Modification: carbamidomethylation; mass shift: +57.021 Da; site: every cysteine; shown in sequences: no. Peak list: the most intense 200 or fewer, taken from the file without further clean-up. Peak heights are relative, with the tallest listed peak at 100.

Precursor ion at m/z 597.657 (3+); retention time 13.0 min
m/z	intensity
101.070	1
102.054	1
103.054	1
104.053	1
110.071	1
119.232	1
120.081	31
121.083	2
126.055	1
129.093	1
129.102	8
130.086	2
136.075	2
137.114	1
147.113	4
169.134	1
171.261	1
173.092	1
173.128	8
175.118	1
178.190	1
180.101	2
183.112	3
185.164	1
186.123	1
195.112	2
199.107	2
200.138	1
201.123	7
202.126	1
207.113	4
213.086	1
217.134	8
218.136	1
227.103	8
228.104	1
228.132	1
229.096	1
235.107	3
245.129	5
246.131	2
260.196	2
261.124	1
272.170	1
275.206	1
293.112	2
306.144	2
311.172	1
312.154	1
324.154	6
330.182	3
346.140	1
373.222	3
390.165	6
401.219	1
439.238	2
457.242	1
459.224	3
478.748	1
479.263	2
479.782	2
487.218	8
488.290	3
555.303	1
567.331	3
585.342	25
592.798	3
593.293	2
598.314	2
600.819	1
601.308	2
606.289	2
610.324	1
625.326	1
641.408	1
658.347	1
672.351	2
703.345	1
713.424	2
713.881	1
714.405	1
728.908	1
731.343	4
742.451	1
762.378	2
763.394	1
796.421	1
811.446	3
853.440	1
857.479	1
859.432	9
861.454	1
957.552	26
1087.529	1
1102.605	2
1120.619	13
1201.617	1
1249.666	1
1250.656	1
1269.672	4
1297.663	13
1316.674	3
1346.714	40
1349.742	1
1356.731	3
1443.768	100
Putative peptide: ISFPPEYPFKPPMIK (99%)
PTMs: none
Chemical formula: C89H131N17O20S
Monoisotopic mass: 1789.9477 Da
Bond coverage: 10 of 14
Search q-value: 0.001
Observed mass: 1789.949 Da
Order not shown by the fragments: I1-S2, P8-K10, P12-M13
Identified fragments: 147.113 y1 | 260.196 y2 | 488.290 y4 | 585.342 y5 | 957.552 y8 | 1120.619 y9 | 1249.666 y10 | 1346.714 y11 | 1443.768 y12 | 201.123 b2 | 129.102 y1-H2O | 130.086 y1-NH3 | 713.881 y12-NH3++ | 183.112 b2-H2O | 330.182 b3-H2O | 173.128 a2 | 195.112 PP internal | 199.107 PE-CO internal | 207.113 SF-CO internal | 217.134 FP-CO internal | 227.103 PE internal | 235.107 SF internal | 245.129 FP internal | 261.124 YP internal | 293.112 EY internal | 306.144 PPE-H2O internal | 324.154 PPE internal | 373.222 PFK internal | 390.165 PEY internal | 439.238 PPMI internal | 487.218 PPEY internal | 567.331 PFKPP internal | 731.343 PPEYPF internal | 762.378 PEYPFK internal | 102.054 imm E | 104.053 imm M | 120.081 imm F | 136.075 imm Y | 121.083 imm F 13C | 202.126 b2 13C | 218.136 FP-CO internal 13C | 228.104 PE internal 13C | 246.131 FP internal 13C

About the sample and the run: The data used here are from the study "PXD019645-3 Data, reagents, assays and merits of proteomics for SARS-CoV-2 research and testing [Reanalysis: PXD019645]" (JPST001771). Cell lysates digested, peptides fractionated into many fractions (possibly stable isotope labelled), analysed by LC-MS/MS on an Orbitrap Fusion Lumos; reanalysed with MaxQuant. Conditions of this sample: material: cells. Protease for the digest: trypsin. Run on Orbitrap Fusion Lumos.